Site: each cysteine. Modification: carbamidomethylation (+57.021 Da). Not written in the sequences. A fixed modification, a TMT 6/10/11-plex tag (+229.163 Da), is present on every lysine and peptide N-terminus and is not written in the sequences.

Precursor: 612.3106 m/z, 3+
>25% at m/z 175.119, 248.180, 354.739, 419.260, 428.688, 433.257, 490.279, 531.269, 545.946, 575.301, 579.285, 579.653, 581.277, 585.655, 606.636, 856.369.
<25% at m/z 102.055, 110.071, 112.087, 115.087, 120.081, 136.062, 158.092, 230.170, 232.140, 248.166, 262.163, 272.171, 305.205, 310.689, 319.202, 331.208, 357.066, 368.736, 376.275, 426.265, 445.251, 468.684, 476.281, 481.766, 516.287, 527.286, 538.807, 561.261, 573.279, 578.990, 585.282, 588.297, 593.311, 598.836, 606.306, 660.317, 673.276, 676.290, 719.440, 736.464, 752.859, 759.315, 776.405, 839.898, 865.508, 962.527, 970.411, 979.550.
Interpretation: RGPPVENPY[Phospho]ANVGR [99%]
Modifications: phosphorylation on Y9; Theoretical neutral mass: 1833.9090 Da; Explained intensity: 51%; Backbone bonds with an ion: 10 of 13; Protein: SH3 and multiple ankyrin repeat domains protein 3 isoform X1 (shank3b, A0AC58J9H9); Protein's organism: Danio rerio; Observed mass: 1833.910 Da
Matched peaks: Imm-E = 102.055; Imm-R-NH3 = 112.087; y1-NH3 = 158.092; y1 = 175.119; tag ion = 230.170; y2 = 232.140; b3-NH3²⁺ = 262.163; b4-NH3²⁺ = 310.689; b4²⁺ = 319.202; y3 = 331.208; b5²⁺ = 368.736; b2-NH3 = 426.265; y7²⁺ = 428.688; b6²⁺ = 433.257; y4 = 445.251; b7-NH3²⁺ = 481.766; b7²⁺ = 490.279; y5 = 516.287; b8²⁺ = 538.807; parent-H3PO4³⁺ = 579.653; parent-H2O³⁺ = 606.306; parent-NH3³⁺ = 606.636; b9²⁺ = 660.317; b5-NH3 = 719.440; b5 = 736.464; b11²⁺ = 752.859; y6 = 759.315; y7 = 856.369; b6 = 865.508; b7-NH3 = 962.527; y8 = 970.411; b7 = 979.550

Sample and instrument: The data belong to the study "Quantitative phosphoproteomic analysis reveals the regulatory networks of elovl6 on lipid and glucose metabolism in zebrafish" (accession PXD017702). Sample species: Danio rerio. The sample: material: liver; extract: IMAC phosphopeptide enrichment; tmt mix: wild type and elovl6 knockout livers. Protease used: trypsin. Setup: Q Exactive Plus, HCD.